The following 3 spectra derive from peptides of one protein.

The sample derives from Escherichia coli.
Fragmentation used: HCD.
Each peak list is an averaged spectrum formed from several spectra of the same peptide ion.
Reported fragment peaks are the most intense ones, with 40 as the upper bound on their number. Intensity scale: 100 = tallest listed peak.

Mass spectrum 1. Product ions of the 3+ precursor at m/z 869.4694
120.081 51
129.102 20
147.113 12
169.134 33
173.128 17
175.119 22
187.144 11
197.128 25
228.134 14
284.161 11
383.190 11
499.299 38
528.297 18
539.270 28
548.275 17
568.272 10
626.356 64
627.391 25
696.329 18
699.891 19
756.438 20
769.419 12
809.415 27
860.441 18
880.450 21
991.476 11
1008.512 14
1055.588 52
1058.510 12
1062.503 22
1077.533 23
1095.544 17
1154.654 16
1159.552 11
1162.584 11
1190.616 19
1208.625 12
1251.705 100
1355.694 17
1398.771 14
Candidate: TLSHEQIAQSLFPVGELEKPQVR [0.99]
Ion assignments:
120.081 51 imm(F)
129.102 20 unknown
147.113 12 unknown
169.134 33 unknown
173.128 17 unknown
175.119 22 y1
187.144 11 a2
197.128 25 b2-H2O
228.134 14 QV internal
284.161 11 b3-H2O
383.190 11 PVGE internal
499.299 38 y4
528.297 18 y9^2
539.270 28 b10-H2O^2
548.275 17 b10^2
568.272 10 b5
626.356 64 y11^2
627.391 25 y5
696.329 18 b6
699.891 19 y12^2
756.438 20 y6
769.419 12 unknown
809.415 27 b7
860.441 18 b16-H2O^2
880.450 21 b8
991.476 11 b9-NH3
1008.512 14 b9
1055.588 52 y9
1058.510 12 unknown
1062.503 22 unknown
1077.533 23 b10-H2O
1095.544 17 b10
1154.654 16 y10
1159.552 11 unknown
1162.584 11 unknown
1190.616 19 b11-H2O
1208.625 12 b11
1251.705 100 y11
1355.694 17 b12
1398.771 14 y12

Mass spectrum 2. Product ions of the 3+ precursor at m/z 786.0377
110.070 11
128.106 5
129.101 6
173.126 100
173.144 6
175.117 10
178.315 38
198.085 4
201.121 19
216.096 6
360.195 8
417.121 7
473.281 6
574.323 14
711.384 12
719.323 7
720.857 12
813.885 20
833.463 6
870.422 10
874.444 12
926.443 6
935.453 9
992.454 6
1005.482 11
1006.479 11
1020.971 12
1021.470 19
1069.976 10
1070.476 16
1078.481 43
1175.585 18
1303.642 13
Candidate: TVDGDEIGEHQGLMYHTLGQR [0.99]
Ion assignments:
110.070 11 imm(H)
128.106 5 unknown
129.101 6 unknown
173.126 100 a2
173.144 6 unknown
175.117 10 y1
178.315 38 unknown
198.085 4 unknown
201.121 19 b2
216.096 6 unknown
360.195 8 y3
417.121 7 DGDE internal
473.281 6 y4
574.323 14 y5
711.384 12 y6
719.323 7 y19^3
720.857 12 y12^2
813.885 20 y14^2
833.463 6 unknown
870.422 10 y15^2
874.444 12 y7
926.443 6 unknown
935.453 9 unknown
992.454 6 y17^2
1005.482 11 y8
1006.479 11 y8 isotope
1020.971 12 y18^2
1021.470 19 y18^2 isotope
1069.976 10 y19-NH3^2
1070.476 16 y19-NH3^2 isotope
1078.481 43 y19^2
1175.585 18 y10
1303.642 13 y11

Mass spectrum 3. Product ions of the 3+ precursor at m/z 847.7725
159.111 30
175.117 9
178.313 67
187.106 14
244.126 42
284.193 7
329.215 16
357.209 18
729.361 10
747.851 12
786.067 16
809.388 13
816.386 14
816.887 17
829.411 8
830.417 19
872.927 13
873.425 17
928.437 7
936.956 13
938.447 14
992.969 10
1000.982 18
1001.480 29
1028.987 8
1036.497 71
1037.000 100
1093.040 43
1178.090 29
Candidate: SVGLIAQQLHWVDREPFTGTMR [0.99]
Ion assignments:
159.111 30 a2
175.117 9 y1
178.313 67 unknown
187.106 14 b2
244.126 42 b3
284.193 7 GLI internal
329.215 16 a4
357.209 18 b4
729.361 10 unknown
747.851 12 y12^2
786.067 16 unknown
809.388 13 y7
816.386 14 y13^2
816.887 17 y13^2 isotope
829.411 8 unknown
830.417 19 unknown
872.927 13 y14^2
873.425 17 y14^2 isotope
928.437 7 y15-NH3^2
936.956 13 y15^2
938.447 14 unknown
992.969 10 unknown
1000.982 18 y16^2
1001.480 29 y16^2 isotope
1028.987 8 unknown
1036.497 71 y17^2
1037.000 100 y17^2 isotope
1093.040 43 y18^2
1178.090 29 y20^2

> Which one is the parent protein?
tRNA-specific 2-thiouridylase MnmA (mnmA, P25745).

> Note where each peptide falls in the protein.
TLSHEQIAQSLFPVGELEKPQVR (157-179), TVDGDEIGEHQGLMYHTLGQR (223-243), SVGLIAQQLHWVDREPFTGTMR (284-305).

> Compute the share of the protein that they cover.
Coverage 18% (66/368 residues).